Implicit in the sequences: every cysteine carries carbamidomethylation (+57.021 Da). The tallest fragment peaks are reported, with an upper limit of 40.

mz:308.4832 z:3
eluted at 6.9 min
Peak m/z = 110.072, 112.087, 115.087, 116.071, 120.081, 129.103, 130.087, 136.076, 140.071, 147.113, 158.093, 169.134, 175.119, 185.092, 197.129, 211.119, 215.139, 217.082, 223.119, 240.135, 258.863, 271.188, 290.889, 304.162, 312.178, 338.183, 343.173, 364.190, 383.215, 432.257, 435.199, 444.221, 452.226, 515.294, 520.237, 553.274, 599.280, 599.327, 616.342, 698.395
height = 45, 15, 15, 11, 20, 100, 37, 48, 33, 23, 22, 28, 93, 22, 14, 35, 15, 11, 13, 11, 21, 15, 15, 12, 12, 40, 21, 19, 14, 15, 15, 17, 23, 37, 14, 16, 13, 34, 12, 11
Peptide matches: {"ARDENYR": "very likely"}
Modifications: none; Elemental formula: C37H58N14O14; Theoretical neutral mass: 922.4257 Da; Precursor error: +2.2 ppm; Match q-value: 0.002; From protein: Vitamin K epoxide reductase complex subunit 1 (Vkorc1, Q9CRC0); Taxon: Mus musculus; Observed mass: 922.428 Da
What each peak is:
imm(R-17)	112.09
imm(Y)	136.08
y(1)-17	158.09
y(1)	175.12
b(2)-17	211.12
y(2)	338.18
b(3)	343.17
y(3)-17	435.20
y(3)	452.23

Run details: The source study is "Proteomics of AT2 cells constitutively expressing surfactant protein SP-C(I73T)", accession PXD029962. Taxon: Mus musculus. The sample: strain: C57BL/6J; material: isolated lung alveolar type 2 cells; genotype: wild type (WT/CreERT). Protease used: trypsin. Spectra were recorded on Q Exactive HF using HCD fragmentation.